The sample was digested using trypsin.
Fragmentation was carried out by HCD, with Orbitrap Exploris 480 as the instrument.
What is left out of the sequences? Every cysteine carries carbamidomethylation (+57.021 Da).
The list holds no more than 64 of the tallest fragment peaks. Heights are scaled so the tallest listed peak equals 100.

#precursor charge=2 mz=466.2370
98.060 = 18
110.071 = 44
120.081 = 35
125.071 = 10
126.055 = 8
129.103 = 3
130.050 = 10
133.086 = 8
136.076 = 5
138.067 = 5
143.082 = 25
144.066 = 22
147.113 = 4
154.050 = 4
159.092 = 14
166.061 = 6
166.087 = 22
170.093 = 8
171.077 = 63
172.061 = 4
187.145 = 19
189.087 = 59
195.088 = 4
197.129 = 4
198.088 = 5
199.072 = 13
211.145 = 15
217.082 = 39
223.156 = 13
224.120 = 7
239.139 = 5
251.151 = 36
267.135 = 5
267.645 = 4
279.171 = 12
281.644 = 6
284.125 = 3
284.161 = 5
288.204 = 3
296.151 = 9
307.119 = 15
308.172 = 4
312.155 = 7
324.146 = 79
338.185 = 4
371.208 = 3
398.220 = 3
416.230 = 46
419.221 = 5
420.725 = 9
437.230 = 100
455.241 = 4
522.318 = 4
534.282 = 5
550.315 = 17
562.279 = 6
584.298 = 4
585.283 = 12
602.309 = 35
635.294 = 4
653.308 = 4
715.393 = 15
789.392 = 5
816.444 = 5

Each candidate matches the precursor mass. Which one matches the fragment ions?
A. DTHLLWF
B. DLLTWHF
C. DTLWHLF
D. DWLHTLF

Answer: C

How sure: 99%
Peaks accounted for: Imm-H = 110.071; Imm-F = 120.081; Imm-W = 159.092; y1 = 166.087; a2 = 189.087; b2-18 = 199.072; b2 = 217.082; y2 = 279.171; b3-18 = 312.155; y3-18 = 398.220; y3 = 416.230; int LWH = 437.230; int LWHL = 550.315; y4-18 = 584.298; y4 = 602.309; b5-18 = 635.294; b5 = 653.308; y5 = 715.393; y6 = 816.444